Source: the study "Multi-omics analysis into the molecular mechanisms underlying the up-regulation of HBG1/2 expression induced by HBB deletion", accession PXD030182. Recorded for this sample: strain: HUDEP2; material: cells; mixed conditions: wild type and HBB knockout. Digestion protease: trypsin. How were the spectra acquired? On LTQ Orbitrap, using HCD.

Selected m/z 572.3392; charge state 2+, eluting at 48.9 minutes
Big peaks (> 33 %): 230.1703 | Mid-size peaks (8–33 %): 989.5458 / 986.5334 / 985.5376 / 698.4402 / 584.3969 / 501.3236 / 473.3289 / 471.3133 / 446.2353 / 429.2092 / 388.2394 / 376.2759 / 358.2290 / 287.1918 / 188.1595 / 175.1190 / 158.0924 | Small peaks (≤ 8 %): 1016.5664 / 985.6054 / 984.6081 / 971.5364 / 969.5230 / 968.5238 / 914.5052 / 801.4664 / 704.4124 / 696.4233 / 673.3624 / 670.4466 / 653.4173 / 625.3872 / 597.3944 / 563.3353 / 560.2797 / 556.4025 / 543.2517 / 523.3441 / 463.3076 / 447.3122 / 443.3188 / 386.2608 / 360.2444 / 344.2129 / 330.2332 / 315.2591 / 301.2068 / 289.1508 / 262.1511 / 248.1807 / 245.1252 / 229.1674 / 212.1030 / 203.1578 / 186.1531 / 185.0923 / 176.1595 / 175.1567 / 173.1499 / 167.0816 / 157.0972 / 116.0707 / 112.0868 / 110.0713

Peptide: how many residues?
9 residues long.

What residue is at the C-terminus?
That is arginine (R).

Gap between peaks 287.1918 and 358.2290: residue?
The two peaks differ by 71.0372; this matches alanine (A), residue mass 71.0371.

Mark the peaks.
tag ion at 230.1703, b_5 at 698.4402, b_3 at 471.3133, b_4 at 584.3969, y_1 at 175.1190, b_2 at 358.2290, y_4-NH3 at 429.2092, y_1-NH3 at 158.0924, b_1 at 287.1918, y_4 at 446.2353, a_3 at 443.3188, a_2 at 330.2332, y_5-NH3 at 543.2517, y_5 at 560.2797, y_2-NH3 at 245.1252, a_5 at 670.4466, imm(R-NH3) at 112.0868, a_4 at 556.4025, precursor-H2O^2+ at 563.3353, y_2 at 262.1511, y_6 at 673.3624

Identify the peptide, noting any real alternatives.
[+229.1629]-GALLNPSSR
Confidence in the match: very high
Next best: -

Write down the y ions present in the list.
y1, y2, y4, y5 and y6.